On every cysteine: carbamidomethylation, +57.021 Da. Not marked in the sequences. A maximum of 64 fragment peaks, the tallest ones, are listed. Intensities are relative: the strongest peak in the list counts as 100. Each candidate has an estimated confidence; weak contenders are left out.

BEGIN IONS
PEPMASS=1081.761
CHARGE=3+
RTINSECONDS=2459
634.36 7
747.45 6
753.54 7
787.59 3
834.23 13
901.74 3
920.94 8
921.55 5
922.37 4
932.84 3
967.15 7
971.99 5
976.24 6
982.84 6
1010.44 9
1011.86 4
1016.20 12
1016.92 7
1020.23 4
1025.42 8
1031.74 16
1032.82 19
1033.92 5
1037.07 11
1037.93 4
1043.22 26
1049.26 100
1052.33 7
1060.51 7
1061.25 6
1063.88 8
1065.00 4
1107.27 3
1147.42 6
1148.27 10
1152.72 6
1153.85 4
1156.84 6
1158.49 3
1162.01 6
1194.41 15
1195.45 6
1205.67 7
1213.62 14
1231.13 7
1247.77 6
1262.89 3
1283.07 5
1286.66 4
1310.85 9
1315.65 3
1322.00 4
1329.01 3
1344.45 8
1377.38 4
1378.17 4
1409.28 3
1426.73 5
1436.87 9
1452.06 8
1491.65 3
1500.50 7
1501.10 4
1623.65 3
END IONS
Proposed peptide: LEETEVRS[+79.9663]VAS[+79.9663]NQS[+79.9663]EMEYSSLQDM[+15.9949]PK 0.45 or LEET[+79.9663]EVRSVAS[+79.9663]NQS[+79.9663]EMEYSSLQDM[+15.9949]PK 0.40 or none of these 0.15
Protein's organism: Mus musculus
Assigned peaks for the first candidate: y5 at 634.36; y6 at 747.45; b13-H3PO4++ at 753.54; y7 at 834.23; y16-H3PO4++ at 976.24; y17-H3PO4++ at 1011.86; b16++ or y16-H2O++ at 1016.20; y16++ or b9-H3PO4 at 1025.42; b17-H3PO4++ at 1031.74; prec-H3PO4+++ at 1049.26; b18++ at 1162.01; b10 at 1194.41; y10 at 1213.62; y23++ at 1436.87

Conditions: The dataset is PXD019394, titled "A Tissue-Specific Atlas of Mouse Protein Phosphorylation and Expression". Derived from Mus musculus. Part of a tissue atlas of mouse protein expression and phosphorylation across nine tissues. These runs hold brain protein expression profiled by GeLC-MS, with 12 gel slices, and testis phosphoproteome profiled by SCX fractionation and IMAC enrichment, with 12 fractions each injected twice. Recorded for this sample: run type: fraction series; material: testis; extract: phosphopeptides, SCX-IMAC enrichment; fraction: 2. Digest: trypsin. Spectra were recorded on LTQ Orbitrap using CID fragmentation. The fragment scans are low resolution (about ±0.5 m/z).